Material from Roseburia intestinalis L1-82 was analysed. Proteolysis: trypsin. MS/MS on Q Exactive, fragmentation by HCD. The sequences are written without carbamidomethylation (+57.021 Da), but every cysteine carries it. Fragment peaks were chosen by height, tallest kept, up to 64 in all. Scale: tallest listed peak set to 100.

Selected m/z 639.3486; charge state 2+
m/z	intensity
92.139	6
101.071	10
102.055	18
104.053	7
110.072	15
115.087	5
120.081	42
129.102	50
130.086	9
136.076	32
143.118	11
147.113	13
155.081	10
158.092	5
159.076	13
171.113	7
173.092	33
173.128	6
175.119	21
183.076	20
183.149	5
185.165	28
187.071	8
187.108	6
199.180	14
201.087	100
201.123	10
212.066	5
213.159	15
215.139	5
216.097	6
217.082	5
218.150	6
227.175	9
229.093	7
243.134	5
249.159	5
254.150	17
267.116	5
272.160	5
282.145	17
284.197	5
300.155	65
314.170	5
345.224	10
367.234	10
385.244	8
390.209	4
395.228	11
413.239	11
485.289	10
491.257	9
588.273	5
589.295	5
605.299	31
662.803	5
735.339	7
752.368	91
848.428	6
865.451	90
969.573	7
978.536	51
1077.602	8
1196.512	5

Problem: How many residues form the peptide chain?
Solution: It has 11 residues.

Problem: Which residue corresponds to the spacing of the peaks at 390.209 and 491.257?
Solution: The observed gap, 101.048, agrees with the residue mass of threonine (T), 101.048.

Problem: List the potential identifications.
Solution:
- EAVILFNTNTR (secure, 99%)

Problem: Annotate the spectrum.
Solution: b2+ = 201.087 | y6+ = 752.368 | y7+ = 865.451 | b3+ = 300.155 | y8+ = 978.536 | Imm-F = 120.081 | a2+ = 173.092 | y5+ = 605.299 | internal VI-CO = 185.165 | y1+ = 175.119 | b2-H2O+ = 183.076 | a1+ = 102.055 | b3-H2O+ = 282.145 | internal VI = 213.159 | internal IL-CO = 199.180 | b4+ = 413.239 | internal AV-CO = 143.118 | b4-H2O+ = 395.228 | internal IL = 227.175 | y4+ = 491.257 | a4+ = 385.244 | y9+ = 1077.602 | internal AV = 171.113 | y6-NH3+ = 735.339 | internal NT = 216.097 | y7-NH3+ = 848.428 | y5-NH3+ = 588.273 | a3+ = 272.160 | y1-NH3+ = 158.092 | internal AVI = 284.197 | y3+ = 390.209

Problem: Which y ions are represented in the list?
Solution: y1, y3, y4, y5, y6, y7, y8 and y9.

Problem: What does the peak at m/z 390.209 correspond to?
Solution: The signal at m/z 390.209 corresponds to y3+, namely the last 3 residues (NTR), charge 1+.